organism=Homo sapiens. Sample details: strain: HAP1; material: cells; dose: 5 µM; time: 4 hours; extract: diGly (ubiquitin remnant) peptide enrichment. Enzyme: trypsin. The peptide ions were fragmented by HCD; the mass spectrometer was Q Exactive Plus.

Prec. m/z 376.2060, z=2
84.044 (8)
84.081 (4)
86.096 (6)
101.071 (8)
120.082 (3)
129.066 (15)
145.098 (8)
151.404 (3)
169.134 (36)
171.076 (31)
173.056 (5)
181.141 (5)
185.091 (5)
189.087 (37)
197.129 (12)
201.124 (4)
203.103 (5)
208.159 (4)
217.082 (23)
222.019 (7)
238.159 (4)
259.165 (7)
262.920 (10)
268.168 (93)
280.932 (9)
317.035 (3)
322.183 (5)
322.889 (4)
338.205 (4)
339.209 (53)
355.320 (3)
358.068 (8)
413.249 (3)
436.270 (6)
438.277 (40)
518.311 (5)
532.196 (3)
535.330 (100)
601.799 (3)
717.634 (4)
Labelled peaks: 169.134 is int. PV-CO | 181.141 is y1 | 189.087 is a2 | 197.129 is int. PV | 201.124 is int. VT | 217.082 is b2 | 238.159 is y2 | 259.165 is y5-H2O++ | 268.168 is y5++ | 322.183 is y3-NH3 | 339.209 is y3 | 438.277 is y4 | 535.330 is y5
Potential peptides: {"TDPVTGR[Label:13C(6)]": 0.99}
Mods: a heavy SILAC label on R7 | Calculated monoisotopic mass: 750.3967 Da | Matched intensity: 70% | Cleavages seen: 5 of 6 | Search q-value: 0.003 | Protein's organism: Homo sapiens | Measured neutral mass: 750.397 Da